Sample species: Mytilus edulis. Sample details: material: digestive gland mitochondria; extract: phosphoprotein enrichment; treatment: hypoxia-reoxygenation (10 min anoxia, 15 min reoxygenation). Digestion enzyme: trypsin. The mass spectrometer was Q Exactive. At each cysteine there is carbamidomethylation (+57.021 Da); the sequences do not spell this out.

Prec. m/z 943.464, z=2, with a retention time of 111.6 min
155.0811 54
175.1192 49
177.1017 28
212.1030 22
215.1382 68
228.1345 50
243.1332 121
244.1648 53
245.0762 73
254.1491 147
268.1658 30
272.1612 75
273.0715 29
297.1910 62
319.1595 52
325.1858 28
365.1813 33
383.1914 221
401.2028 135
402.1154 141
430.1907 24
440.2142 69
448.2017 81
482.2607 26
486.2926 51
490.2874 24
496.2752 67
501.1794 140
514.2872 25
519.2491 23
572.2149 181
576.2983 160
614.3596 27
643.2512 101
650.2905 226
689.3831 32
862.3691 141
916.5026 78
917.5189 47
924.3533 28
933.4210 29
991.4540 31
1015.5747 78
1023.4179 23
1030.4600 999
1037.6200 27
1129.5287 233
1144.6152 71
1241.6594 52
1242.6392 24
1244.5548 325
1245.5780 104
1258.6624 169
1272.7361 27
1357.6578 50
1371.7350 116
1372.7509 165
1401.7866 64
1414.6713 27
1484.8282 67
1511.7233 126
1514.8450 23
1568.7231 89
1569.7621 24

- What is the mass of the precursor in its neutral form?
  The calculation (m/z − 1.00728) × 2 returns 1884.913 Da.

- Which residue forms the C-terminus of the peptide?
  Arginine, symbol R.

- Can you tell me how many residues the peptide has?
  It has 19 residues.

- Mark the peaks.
  175.1192 (y1+) | 177.1017 (a2+) | 212.1030 (int GPG) | 268.1658 (int IGP) | 325.1858 (int IGPG) | 383.1914 (int PGID) | 482.2607 (int PGIDV) | 519.2491 (y5+) | 650.2905 (y6+) | 862.3691 (y8+) | 933.4210 (y9+) | 1030.4600 (y10+) | 1129.5287 (y11+) | 1244.5548 (y12+) | 1357.6578 (y13+) | 1414.6713 (y14+) | 1511.7233 (y15+) | 1568.7231 (y16+)

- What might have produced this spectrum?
  GFIGPGIDVPAPDMGTGER
Match confidence: 90%

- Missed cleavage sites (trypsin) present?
  No site was missed.

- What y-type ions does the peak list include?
  y1, y5, y6, y8, y9, y10, y11, y12, y13, y14, y15 and y16.